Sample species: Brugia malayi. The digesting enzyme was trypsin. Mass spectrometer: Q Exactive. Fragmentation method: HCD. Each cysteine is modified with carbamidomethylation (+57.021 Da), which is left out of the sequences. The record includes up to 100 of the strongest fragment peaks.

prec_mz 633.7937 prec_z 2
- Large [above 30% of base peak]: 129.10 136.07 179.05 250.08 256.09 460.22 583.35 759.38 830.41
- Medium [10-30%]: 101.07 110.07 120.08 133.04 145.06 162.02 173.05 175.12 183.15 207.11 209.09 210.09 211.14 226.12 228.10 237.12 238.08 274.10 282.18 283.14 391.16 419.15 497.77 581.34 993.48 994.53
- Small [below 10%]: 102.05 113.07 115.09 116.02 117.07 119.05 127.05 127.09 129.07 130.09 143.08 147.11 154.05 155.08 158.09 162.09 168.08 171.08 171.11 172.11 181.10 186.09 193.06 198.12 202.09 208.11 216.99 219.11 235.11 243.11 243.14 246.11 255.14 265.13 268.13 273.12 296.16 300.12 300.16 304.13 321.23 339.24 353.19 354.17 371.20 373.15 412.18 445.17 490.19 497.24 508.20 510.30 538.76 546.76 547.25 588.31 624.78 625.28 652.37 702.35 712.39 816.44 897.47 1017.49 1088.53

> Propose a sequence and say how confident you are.
DGTYAGNKPIAC
Assignment confidence: confident

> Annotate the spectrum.
imm(Y)	136.07
y1	179.05
y2	250.08
y7	759.38
y8	830.41
b3-H2O	256.09
y4	460.22
b3	274.10
a2	145.06
imm(C(cam))	133.04
int. PIA	282.18
b2	173.05
y9	993.48
b4-H2O	419.15
a3	246.11
int. AGNK	371.20
b10	1017.49
y5	588.31
y6	702.35
y9^2	497.24
b5-H2O	490.19
b5	508.20
b11	1088.53
precursor-H2O^2 isotope	625.28
precursor-H2O^2	624.78
int. AGN	243.11
int. GNK	300.16
int. KPI	339.24
y10-H2O^2	538.76

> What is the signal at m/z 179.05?
That peak, m/z 179.05, is y1: the last residue (C), charge 1+.

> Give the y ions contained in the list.
y1, y2, y4, y5, y6, y7, y8 and y9.

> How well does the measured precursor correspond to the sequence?
A theoretical m/z of 633.7928 puts the error at +1.4 ppm.

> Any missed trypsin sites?
There are none.